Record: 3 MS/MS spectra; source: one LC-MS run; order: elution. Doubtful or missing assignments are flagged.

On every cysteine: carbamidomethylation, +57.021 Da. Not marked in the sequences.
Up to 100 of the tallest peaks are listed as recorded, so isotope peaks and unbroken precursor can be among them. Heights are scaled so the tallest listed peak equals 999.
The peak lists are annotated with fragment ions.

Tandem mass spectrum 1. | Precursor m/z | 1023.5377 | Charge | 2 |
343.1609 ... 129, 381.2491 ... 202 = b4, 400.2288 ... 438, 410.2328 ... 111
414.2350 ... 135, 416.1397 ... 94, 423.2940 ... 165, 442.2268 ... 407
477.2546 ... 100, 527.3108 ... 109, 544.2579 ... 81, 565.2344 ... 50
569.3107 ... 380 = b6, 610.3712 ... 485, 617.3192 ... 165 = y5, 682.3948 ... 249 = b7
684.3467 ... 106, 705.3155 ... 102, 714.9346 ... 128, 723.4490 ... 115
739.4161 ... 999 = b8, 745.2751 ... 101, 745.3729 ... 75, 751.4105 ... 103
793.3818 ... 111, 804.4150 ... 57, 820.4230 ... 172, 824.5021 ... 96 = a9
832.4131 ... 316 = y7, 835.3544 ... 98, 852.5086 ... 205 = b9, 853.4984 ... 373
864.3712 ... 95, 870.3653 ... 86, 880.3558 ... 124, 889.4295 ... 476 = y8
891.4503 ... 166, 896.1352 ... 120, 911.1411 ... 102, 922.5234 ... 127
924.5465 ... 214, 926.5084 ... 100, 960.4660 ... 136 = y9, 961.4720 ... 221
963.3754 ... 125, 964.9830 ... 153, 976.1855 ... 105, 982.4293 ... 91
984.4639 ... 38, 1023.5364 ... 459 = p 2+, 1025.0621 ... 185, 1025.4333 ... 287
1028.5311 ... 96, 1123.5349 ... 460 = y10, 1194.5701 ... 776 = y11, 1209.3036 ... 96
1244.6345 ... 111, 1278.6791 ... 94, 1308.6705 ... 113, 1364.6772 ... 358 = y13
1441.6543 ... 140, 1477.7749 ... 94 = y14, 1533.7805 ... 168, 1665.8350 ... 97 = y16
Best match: [Delta:H(2)C(2)]-IGAIMGLGIAYAGSQNDQIK
Certainty: fairly confident, 90%

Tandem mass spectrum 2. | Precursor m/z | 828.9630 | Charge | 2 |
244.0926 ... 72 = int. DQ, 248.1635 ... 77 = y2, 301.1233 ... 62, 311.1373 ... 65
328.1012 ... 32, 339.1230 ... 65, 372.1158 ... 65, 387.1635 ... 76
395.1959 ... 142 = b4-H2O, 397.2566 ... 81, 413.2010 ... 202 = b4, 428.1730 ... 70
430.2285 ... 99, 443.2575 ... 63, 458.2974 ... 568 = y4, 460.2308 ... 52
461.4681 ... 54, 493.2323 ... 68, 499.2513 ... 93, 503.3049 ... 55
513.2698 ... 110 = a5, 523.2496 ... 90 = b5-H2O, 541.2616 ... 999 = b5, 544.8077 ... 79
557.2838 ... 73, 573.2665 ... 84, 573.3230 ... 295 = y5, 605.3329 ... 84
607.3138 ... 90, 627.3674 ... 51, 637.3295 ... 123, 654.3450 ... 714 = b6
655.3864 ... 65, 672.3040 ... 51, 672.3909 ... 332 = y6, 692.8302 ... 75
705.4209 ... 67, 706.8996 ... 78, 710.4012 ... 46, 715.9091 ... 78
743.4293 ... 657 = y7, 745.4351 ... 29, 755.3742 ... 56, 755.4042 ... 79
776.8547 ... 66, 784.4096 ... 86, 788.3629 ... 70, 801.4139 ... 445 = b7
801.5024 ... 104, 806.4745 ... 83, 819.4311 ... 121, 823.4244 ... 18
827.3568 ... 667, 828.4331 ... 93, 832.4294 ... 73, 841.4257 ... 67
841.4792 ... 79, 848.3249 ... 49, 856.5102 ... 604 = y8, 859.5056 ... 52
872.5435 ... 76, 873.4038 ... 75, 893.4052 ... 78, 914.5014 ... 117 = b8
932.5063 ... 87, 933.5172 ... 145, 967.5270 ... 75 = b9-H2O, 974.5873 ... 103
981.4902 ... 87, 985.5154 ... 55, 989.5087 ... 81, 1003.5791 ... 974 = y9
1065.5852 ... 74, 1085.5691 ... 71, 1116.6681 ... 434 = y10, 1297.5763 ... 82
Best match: [Delta:H(2)C(2)]-LGTDQLFIAVDPLTK
Certainty: leaning, 80%

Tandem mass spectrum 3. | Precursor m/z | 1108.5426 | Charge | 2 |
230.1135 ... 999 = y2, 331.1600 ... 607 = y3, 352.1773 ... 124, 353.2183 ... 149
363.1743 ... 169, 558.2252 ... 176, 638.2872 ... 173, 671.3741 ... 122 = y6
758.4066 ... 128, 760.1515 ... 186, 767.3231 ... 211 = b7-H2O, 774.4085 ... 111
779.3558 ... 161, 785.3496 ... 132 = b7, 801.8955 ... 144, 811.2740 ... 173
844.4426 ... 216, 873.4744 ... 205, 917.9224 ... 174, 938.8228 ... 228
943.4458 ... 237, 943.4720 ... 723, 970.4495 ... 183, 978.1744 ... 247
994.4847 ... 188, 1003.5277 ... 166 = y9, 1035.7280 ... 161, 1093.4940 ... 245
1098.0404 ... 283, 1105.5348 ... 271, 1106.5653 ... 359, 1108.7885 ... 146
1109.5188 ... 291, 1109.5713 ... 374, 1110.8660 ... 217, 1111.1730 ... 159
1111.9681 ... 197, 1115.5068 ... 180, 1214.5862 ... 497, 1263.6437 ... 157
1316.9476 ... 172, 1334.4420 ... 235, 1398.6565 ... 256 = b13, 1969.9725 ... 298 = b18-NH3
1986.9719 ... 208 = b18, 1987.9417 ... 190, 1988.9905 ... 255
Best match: QSENPQTTDIVANFINLTPN
Certainty: fairly confident, 85%

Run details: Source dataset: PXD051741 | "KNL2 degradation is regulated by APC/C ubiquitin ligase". The sample originates from Arabidopsis thaliana. Sample conditions: extract: IgG bead affinity purification, in-gel tryptic digest. Digested with trypsin. Measured on maXis.